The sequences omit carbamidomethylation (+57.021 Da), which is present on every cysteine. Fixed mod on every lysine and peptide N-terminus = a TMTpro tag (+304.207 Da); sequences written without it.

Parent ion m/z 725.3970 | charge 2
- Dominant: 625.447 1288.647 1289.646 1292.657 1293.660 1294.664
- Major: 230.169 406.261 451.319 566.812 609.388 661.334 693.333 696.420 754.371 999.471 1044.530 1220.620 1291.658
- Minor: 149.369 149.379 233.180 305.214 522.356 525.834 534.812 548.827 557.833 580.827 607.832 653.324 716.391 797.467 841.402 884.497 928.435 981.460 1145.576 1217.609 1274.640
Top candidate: TCSTSSAK 99%
Calculated mass: 1448.7790 Da
Share of listed intensity explained: 27%
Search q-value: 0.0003
Order not fixed by the main ion series: none
Fragment assignments: 305.214 = tag ion | 406.261 = b1 | 451.319 = y1 | 522.356 = y2 | 609.388 = y3 | 653.324 = b3 | 696.420 = y4 | 716.391 = p-H2O^2 | 754.371 = b4 | 797.467 = y5 | 841.402 = b5 | 884.497 = y6 | 928.435 = b6 | 981.460 = b7-H2O | 999.471 = b7 | 1044.530 = y7

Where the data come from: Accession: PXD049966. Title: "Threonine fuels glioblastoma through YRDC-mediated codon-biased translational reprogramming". Taxon: Homo sapiens. Sample details: strain: GSC456; material: glioblastoma stem cells; health: glioblastoma; fraction: 04. The digesting enzyme was trypsin. MS2 spectra: HCD, acquired on Orbitrap Fusion Lumos.